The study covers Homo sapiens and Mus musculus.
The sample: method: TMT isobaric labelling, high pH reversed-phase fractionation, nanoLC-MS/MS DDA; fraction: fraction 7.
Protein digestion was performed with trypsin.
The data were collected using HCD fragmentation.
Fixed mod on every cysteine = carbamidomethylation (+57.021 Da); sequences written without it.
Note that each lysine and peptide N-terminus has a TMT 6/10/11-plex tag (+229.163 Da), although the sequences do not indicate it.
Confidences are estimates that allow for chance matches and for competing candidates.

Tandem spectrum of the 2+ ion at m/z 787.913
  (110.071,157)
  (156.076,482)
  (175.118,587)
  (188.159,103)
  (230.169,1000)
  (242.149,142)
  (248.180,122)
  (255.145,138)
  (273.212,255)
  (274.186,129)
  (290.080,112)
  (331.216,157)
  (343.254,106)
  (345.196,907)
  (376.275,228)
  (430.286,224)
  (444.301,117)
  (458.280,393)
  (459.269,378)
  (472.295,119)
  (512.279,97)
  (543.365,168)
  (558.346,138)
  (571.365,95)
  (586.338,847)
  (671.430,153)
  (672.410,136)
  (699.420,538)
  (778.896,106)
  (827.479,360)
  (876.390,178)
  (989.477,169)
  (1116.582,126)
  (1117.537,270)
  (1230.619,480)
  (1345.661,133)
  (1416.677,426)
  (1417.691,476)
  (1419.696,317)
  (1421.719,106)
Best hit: DLQLQCEANVR [0.99]
Formula: C62[13C]4H112N19[15N]O22S
Explained intensity: 64%
Cleavages seen: 8 of 10
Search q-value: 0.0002
Labelled peaks:
| m/z | ion |
|---|---|
| 175.118 | y1 |
| 230.169 | cleaved tag |
| 242.149 | int LQ |
| 274.186 | y2 |
| 290.080 | int CE |
| 345.196 | b1 |
| 430.286 | a2 |
| 458.280 | b2 |
| 459.269 | y4 |
| 558.346 | a3 |
| 586.338 | b3 |
| 671.430 | a4 |
| 699.420 | b4 |
| 778.896 | precursor-H2O++ |
| 827.479 | b5 |
| 876.390 | y7 |
| 989.477 | y8 |
| 1117.537 | y9 |
| 1230.619 | y10 |